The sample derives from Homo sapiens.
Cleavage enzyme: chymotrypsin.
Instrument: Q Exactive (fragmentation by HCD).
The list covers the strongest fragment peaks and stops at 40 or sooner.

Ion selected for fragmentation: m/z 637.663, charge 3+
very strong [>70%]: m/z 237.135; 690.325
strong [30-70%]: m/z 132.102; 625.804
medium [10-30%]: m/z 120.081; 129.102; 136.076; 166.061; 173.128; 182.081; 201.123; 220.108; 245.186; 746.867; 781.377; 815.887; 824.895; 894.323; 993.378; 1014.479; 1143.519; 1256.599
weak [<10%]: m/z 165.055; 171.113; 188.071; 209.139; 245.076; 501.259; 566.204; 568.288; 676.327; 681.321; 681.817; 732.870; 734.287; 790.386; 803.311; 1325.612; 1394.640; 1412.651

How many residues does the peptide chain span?
Residues: 17.

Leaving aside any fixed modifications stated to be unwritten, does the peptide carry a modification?
None.

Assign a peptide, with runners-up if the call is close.
VHPKTSIEDQDELSSLL
Confidence: 99%

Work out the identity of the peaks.
132.102 [y1], 245.186 [y2], 237.135 [b2], 568.288 [b10^2], 625.804 [b11^2], 690.325 [b12^2], 746.867 [b13^2], 790.386 [b14^2], 681.321 [b12-H2O^2], 681.817 [b12-NH3^2], 781.377 [b14-H2O^2], 824.895 [b15-H2O^2], 209.139 [a2], 173.128 [int SI-CO], 201.123 [int SI], 245.076 [int ED]

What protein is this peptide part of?
Eukaryotic translation initiation factor 6 (EIF6, P56537), residues 161 to 177.